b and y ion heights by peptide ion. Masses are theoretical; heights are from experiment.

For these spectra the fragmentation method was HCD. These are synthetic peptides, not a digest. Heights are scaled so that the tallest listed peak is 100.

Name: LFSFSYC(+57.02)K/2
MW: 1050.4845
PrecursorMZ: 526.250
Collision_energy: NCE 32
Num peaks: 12
147.11 5 y_1+
261.16 28 b_2+
307.14 44 y_2+
348.19 6 b_3+
352.66 1 y_5++
469.71 1 y_7++
470.21 21 y_3+
495.26 1 b_4+
557.24 32 y_4+
704.31 19 y_5+
791.34 100 y_6+
938.41 24 y_7+

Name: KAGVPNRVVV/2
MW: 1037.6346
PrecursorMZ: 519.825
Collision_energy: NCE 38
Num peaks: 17
118.09 2 y_1+
200.14 6 b_2+
217.15 1 y_2+
257.16 4 b_3+
284.17 1 b_6++
342.21 2 y_6++
356.23 7 b_4+
362.22 3 b_7++
411.75 1 b_8++
472.32 3 y_4+
567.32 3 b_6+
586.37 3 y_5+
683.42 100 y_6+
723.43 1 b_7+
782.49 5 y_7+
839.51 53 y_8+
910.55 62 y_9+

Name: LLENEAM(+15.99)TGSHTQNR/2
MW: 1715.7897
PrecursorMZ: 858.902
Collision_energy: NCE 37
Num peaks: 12
175.12 26 y_1+
227.18 58 b_2+
289.16 31 y_2+
417.22 34 y_3+
518.27 41 y_4+
655.33 36 y_5+
742.36 34 y_6+
799.38 100 y_7+
802.36 12 y_14++
900.43 93 y_8+
1047.46 19 y_9+
1118.50 22 y_10+

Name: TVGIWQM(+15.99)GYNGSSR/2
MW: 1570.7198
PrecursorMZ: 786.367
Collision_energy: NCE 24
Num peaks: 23
175.12 25 y_1+
201.12 29 b_2+
258.14 60 b_3+
262.15 8 y_2+
349.18 5 y_3+
371.23 31 b_4+
406.20 17 y_4+
508.22 11 y_9++
520.25 23 y_5+
557.31 18 b_5+
601.26 68 y_10++
657.80 11 y_11++
683.31 7 y_6+
685.37 11 b_6+
686.31 60 y_12++
740.33 50 y_7+
832.40 5 b_7+
887.37 64 y_8+
1015.43 68 y_9+
1052.49 5 b_9+
1201.51 100 y_10+
1314.59 7 y_11+
1371.61 37 y_12+

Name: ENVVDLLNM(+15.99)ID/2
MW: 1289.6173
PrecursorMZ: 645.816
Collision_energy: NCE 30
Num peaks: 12
134.04 17 y_1+
244.09 100 b_2+
247.13 54 y_2+
343.16 82 b_3+
394.16 31 y_3+
442.23 23 b_4+
508.21 45 y_4+
621.29 19 y_5+
670.34 49 b_6+
783.42 36 b_7+
897.47 43 b_8+
1044.50 30 b_9+

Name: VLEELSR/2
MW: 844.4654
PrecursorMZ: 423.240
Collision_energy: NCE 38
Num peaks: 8
175.12 31 y_1+
213.16 17 b_2+
262.15 13 y_2+
342.20 6 b_3+
375.24 25 y_3+
504.28 39 y_4+
633.32 100 y_5+
746.40 41 y_6+

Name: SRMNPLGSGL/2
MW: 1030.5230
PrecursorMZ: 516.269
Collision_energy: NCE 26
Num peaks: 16
132.10 100 y_1+
189.12 68 y_2+
244.14 14 b_2+
276.16 24 y_3+
293.64 18 b_5++
333.18 26 y_4+
350.18 12 b_6++
375.18 5 b_3+
378.69 15 b_7++
422.21 15 b_8++
489.22 78 b_4+
543.31 33 y_6+
699.36 97 b_6+
756.38 53 b_7+
843.41 66 b_8+
900.44 76 b_9+

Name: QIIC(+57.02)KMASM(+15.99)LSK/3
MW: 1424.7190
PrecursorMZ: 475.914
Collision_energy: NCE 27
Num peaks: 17
147.11 27 y_1+
234.14 10 y_2+
242.15 7 b_2+
291.15 5 y_5++
326.67 3 y_6++
347.23 7 y_3+
392.19 7 y_7++
423.22 3 b_7++
456.24 21 y_8++
494.26 6 y_4+
536.25 100 y_9++
581.30 32 y_5+
592.80 72 y_10++
640.31 7 b_11++
652.33 54 y_6+
783.37 33 y_7+
911.47 12 y_8+